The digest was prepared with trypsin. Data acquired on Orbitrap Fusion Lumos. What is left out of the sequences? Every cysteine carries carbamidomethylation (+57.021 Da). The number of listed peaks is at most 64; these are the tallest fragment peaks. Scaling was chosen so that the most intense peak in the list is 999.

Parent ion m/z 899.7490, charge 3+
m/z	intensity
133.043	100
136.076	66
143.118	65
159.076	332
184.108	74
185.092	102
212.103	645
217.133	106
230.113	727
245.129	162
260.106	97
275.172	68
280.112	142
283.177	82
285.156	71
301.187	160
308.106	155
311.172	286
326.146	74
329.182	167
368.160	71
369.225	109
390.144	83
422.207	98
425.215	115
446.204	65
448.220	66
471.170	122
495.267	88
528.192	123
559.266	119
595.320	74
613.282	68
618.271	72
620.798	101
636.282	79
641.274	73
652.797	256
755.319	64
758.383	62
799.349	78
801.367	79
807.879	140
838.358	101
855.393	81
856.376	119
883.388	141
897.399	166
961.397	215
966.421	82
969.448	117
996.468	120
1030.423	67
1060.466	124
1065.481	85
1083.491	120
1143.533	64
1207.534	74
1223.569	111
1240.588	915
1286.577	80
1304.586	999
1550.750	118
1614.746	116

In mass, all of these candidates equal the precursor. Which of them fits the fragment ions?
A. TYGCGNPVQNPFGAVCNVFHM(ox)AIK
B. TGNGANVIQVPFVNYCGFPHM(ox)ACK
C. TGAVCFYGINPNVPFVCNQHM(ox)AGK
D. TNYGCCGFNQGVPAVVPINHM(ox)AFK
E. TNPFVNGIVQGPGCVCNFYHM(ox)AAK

The answer is C. The b and y ions that match come to 0 for A, 1 for B, 18 for C, 0 for D and 0 for E.

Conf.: 99%
Marked peaks: 133.043 imm. C(cam), 136.076 imm. Y, 159.076 b2, 212.103 b3-H2O, 217.133 int. PF-CO, 230.113 b3, 245.129 int. PF, 260.106 int. VC, 275.172 y3, 280.112 int. CF-CO, 285.156 int. GIN, 301.187 a4, 308.106 int. CF, 311.172 b4-H2O, 326.146 int. NPN, 329.182 b4, 368.160 int. FYG, 422.207 y4, 425.215 int. NPNV, 448.220 int. YGIN, 471.170 int. CFY, 495.267 y5-CH4SO, 528.192 int. CFYG, 559.266 y5, 618.271 b6-H2O, 620.798 y11-CH4SO++, 636.282 b6, 652.797 y11++, 799.349 b7, 801.367 y7, 807.879 y14++, 838.358 b8-H2O, 897.399 y8-CH4SO, 961.397 y8, 969.448 b9, 996.468 y9-CH4SO, 1060.466 y9, 1065.481 b10-H2O, 1083.491 b10, 1143.533 y10-CH4SO, 1207.534 y10, 1240.588 y11-CH4SO, 1304.586 y11, 1550.750 y14-CH4SO, 1614.746 y14